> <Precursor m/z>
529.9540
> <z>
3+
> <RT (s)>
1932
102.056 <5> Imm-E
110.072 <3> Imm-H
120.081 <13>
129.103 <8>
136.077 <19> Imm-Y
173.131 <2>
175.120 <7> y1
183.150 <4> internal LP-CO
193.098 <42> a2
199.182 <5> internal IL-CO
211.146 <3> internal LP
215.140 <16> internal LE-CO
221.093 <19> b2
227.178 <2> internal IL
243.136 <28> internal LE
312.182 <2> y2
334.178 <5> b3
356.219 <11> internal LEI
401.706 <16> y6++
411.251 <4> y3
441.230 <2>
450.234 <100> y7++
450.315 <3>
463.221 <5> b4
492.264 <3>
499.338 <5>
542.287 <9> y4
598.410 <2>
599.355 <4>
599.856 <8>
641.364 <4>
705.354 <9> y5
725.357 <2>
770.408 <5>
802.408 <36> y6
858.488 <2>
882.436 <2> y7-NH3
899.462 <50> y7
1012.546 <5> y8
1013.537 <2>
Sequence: GYLEILPPYMVHR (0.99)
Modifications: none; Formula: C75H114N18O18S; Matched intensity: 86%; Bonds covered: 11 of 12; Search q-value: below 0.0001; Precursor neutral mass: 1586.840 Da
Probable second peptide in the scan: LRLEEEFGGEVEKVPVKR (4+), giving y4 (499.338) | y5 (598.410) | b5 (641.364) | b6 (770.408)

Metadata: The sample originates from Acididesulfobacillus acetoxydans. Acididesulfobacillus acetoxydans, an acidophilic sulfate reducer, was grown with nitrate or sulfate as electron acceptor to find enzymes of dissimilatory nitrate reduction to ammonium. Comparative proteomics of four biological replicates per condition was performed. Conditions of this sample: strain: DSM 29876; material: cells; medium: anoxic basal medium with glycerol and yeast extract; time: mid-exponential phase; treatment: nitrate as electron acceptor (20 mM nitrate). Digestion: trypsin. The instrument was Orbitrap Exploris 480, and the fragmentation method was HCD.